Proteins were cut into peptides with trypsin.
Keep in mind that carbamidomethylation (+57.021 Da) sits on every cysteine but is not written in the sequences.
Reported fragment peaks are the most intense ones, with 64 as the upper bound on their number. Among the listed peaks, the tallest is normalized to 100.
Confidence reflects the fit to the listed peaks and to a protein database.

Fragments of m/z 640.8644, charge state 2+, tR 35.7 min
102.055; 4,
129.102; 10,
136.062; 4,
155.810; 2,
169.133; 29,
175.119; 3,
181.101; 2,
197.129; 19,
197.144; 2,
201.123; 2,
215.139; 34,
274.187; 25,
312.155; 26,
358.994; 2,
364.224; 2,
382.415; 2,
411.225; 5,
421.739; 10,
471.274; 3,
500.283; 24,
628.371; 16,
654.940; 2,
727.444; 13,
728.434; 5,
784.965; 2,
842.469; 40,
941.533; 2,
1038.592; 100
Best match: EIPVDVKPEVR
Certainty: confident, 99%
Mods: none
Elemental formula: C57H97N15O18
Precursor mass error: +0.5 ppm
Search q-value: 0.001
Fragment assignments: 102.055 [a1], 169.133 [internal PV-CO], 175.119 [y1], 197.129 [internal PV], 215.139 [a2], 274.187 [y2], 312.155 [internal PVD], 364.224 [y6 2+], 411.225 [internal PVDV], 421.739 [y7 2+], 471.274 [y8 2+], 500.283 [y4], 628.371 [y5], 727.444 [y6], 842.469 [y7], 941.533 [y8], 1038.592 [y9]